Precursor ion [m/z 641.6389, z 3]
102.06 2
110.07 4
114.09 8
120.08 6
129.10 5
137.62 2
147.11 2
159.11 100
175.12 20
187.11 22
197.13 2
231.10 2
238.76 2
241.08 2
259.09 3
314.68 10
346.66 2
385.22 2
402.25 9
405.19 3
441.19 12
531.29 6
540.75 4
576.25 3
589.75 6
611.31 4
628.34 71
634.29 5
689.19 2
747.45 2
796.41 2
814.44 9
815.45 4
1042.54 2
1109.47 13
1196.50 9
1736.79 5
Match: SVEELVADLDSVPENIR and a calcium ion in place of two protons (+37.947 Da), position not fixed by the fragments (90%)
From protein: Superoxide dismutase [Mn] (sodA, P54375)
Species: Bacillus subtilis
Measured neutral mass: 1921.895 Da
Matched peaks:
102.06 2 E immonium
110.07 4 ?
114.09 8 ?
120.08 6 ?
129.10 5 ?
137.62 2 ?
147.11 2 ?
159.11 100 a2
175.12 20 y1
187.11 22 b2
197.13 2 internal-VP
231.10 2 ?
238.76 2 ?
241.08 2 ?
259.09 3 ?
314.68 10 y5++
346.66 2 ?
385.22 2 y3-NH3
402.25 9 y3
405.19 3 ?
441.19 12 ?
531.29 6 y4
540.75 4 ?
576.25 3 ?
589.75 6 ?
611.31 4 y5-NH3
628.34 71 y5
634.29 5 ?
689.19 2 ?
747.45 2 ?
796.41 2 ?
814.44 9 y7
815.45 4 ?
1042.54 2 y9
1109.47 13 b10
1196.50 9 b11
1736.79 5 y15

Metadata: The specimen is from Bacillus subtilis subsp. subtilis str. 168. Sample conditions: strain: 168. Protein digestion was performed with trypsin. MS used: Q Exactive.